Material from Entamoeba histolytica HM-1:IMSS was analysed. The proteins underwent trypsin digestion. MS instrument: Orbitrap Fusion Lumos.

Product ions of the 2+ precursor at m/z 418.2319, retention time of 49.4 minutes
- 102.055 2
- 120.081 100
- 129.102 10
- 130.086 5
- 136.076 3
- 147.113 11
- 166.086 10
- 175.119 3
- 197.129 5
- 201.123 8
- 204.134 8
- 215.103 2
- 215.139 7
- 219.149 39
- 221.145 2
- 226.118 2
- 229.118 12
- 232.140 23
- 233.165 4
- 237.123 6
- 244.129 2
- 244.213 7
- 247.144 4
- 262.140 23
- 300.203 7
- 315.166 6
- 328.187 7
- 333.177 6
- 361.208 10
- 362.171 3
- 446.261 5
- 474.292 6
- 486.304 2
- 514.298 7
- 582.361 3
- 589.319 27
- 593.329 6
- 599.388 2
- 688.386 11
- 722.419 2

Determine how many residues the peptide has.
Peptide length = 7 residues.

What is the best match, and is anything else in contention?
FVDLVDK [99%]

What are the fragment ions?
120.081  imm F
129.102  y1-H2O
130.086  y1-NH3
147.113  y1
201.123  int DL-CO
215.103  int VD
219.149  a2
229.118  int DL
244.129  y2-H2O
247.144  b2
262.140  y2
328.187  int VDL
361.208  y3
362.171  b3
474.292  y4
589.319  y5
688.386  y6

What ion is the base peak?
The peak at m/z 120.081 is assigned to imm F, which represents the immonium ion of phenylalanine.